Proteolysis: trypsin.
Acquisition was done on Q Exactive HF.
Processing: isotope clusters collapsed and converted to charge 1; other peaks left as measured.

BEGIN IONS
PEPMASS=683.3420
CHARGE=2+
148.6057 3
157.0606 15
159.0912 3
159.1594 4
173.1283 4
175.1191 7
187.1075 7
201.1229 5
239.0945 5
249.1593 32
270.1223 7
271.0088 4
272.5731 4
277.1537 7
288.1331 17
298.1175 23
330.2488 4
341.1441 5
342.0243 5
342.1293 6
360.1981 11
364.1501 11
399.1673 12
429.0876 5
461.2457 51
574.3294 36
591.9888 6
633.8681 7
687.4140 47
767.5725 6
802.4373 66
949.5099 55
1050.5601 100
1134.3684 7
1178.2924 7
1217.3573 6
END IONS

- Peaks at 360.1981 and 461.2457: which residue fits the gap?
  Observed 101.0476, residue mass 101.0477, matched to threonine (T).

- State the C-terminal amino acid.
  Arginine, written R.

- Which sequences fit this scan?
  EWTFDLLTGQR [near certain]

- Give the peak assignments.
  * 1050.5601 = y9
* 802.4373 = y7
* 949.5099 = y8
* 461.2457 = y4
* 687.4140 = y6
* 574.3294 = y5
* 298.1175 = b2-H2O
* 288.1331 = a2
* 399.1673 = b3-H2O
* 360.1981 = y3
* 364.1501 = int TFD
* 175.1191 = y1
* 159.0912 = imm. W

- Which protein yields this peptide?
  Uncharacterized protein (Q8C2B1), residues 50 to 60.

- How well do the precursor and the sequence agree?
  The error is -2.2 ppm relative to the theoretical m/z of 683.3435.